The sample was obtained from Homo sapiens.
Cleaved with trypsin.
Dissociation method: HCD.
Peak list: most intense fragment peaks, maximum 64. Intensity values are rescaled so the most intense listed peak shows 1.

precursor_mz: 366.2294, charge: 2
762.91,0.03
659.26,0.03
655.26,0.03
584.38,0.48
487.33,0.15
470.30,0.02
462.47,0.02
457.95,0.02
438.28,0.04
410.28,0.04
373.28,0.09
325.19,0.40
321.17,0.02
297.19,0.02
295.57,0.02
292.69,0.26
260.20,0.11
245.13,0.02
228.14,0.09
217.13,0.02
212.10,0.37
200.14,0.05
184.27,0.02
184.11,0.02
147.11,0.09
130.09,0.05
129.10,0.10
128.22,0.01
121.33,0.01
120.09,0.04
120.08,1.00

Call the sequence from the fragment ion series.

Given a precursor m/z of 366.2294 and a charge of 2+, the neutral mass equals 730.444 Da.

From the C-terminus, the y series, with water plus one proton (19.018) as its origin:
y1 147.11: +128.09 = K
y2 260.20: +113.09 = L/I
y3 373.28: +113.08 = L/I
y4 487.33: +114.05 = N
y5 584.38: +97.05 = P
Intact peptide (MH+) less the final y ion: 147.07 = F

For the matched peptide, FPNILK, the calculated mass is 730.438 Da. Telling L from I takes more than these masses.

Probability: 99%
Assignments: 120.08 immonium F, 129.10 y_1-H2O, 130.09 y_1-NH3, 147.11 y_1, 184.11 int. PN-CO, 200.14 int. NI-CO, 212.10 int. PN, 217.13 a_2, 228.14 int. NI, 245.13 b_2, 260.20 y_2, 292.69 y_5++, 325.19 int. PNI, 373.28 y_3, 438.28 int. PNIL, 470.30 y_4-NH3, 487.33 y_4, 584.38 y_5